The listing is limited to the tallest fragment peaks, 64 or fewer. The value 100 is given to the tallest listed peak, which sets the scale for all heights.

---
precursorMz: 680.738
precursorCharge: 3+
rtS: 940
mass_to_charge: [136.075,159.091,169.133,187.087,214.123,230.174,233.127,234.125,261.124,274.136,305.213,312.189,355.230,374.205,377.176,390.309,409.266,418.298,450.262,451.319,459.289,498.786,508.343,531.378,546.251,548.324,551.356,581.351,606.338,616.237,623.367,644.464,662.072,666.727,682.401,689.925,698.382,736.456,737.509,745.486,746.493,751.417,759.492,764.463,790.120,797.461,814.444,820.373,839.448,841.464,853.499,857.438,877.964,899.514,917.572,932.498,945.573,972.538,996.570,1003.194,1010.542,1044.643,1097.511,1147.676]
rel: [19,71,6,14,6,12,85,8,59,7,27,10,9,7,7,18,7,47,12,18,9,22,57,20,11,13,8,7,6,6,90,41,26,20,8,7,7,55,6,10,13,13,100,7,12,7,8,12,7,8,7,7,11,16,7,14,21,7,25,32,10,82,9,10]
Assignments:
m/z 451.319: y1
m/z 508.343: y2
m/z 623.367: y3
m/z 312.189: y3++
m/z 736.456: y4
m/z 899.514: y5
m/z 450.262: y5++
m/z 996.570: y6
m/z 498.786: y6++
m/z 548.324: y7++
m/z 418.298: b1
m/z 531.378: b2
m/z 644.464: b3
m/z 759.492: b4
m/z 945.573: b5
m/z 1044.643: b6
m/z 606.338: y3-NH3
m/z 390.309: a1
m/z 917.572: a5
m/z 233.127: int PY-CO
m/z 261.124: int PY
m/z 374.205: int PYI
m/z 136.075: Y immonium
m/z 159.091: W immonium
m/z 305.213: intact tag
Ranking:
1. [TMTpro]-LILDWVPYIN[Deamidated]GK[TMTpro] | firm
Formula: C86[13C]14H156N16[15N]4O24 | Matched intensity: 70% | Bonds covered: 11 of 11 | Stretches of unproven order: none

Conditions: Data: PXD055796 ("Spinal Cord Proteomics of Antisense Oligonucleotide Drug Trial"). The sample was taken from Homo sapiens. Conditions of this sample: run type: fraction series; material: spinal cord tissue; extract: high-pH reversed-phase peptide fraction; fraction: 28. The digesting enzyme was trypsin. Fragmentation was carried out by HCD, with Orbitrap Astral as the instrument.